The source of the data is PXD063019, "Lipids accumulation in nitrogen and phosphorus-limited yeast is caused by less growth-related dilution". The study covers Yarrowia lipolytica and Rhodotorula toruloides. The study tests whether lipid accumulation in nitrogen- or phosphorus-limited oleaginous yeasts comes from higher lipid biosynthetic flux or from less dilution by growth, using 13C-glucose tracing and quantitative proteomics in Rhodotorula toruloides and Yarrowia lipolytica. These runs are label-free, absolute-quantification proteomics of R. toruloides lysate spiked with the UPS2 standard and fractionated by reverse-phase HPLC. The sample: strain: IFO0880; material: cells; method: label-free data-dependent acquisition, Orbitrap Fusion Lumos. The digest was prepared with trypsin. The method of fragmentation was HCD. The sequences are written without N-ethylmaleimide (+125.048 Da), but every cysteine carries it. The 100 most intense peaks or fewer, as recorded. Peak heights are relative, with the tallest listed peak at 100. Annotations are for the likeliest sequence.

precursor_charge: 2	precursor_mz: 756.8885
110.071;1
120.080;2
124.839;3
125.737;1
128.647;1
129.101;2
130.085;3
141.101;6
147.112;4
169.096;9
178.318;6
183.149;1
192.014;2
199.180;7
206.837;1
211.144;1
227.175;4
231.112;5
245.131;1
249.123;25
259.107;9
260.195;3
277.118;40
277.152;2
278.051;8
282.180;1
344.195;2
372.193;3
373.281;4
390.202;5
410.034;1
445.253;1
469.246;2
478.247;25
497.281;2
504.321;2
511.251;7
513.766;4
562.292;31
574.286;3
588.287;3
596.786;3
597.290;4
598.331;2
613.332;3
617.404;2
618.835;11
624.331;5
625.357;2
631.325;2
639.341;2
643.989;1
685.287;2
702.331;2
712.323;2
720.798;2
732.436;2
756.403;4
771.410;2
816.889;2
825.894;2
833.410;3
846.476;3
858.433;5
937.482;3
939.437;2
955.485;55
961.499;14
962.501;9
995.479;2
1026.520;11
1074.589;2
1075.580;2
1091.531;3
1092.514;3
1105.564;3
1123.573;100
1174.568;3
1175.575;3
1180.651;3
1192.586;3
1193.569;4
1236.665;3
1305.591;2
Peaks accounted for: 147.112 -> y1 +K | 511.251 -> y5 | 624.331 -> y6 +I | 771.410 -> y7 +F | 858.433 -> y8 +S | 955.485 -> y9 +P | 478.247 -> y9^2 | 1026.520 -> y10 +A | 513.766 -> y10^2 | 1123.573 -> y11 +P | 562.292 -> y11^2 | 1236.665 -> y12 +L | 618.835 -> y12^2 | 277.118 -> b2 +EF | 390.202 -> b3 +L | 129.101 -> y1-18 | 130.085 -> y1-17 | 937.482 -> y9-18 | 1105.564 -> y11-18 | 259.107 -> b2-18 | 372.193 -> b3-18 | 469.246 -> b4-18 | 249.123 -> a2 | 141.101 -> int PA-28 | 169.096 -> int PA | 183.149 -> int LP-28 | 211.144 -> int LP | 282.180 -> int LPA | 613.332 -> int PAPSFI | 120.080 -> imm F
Call: EFLPAPSFIGYGSK
Conf.: confident
Modified residues: none
Molecular formula: C73H105N15O20
Calculated monoisotopic mass: 1511.7660 Da
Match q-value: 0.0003
Measured neutral mass: 1511.762 Da
Residues the ladder does not order: E1-F2, G10-S13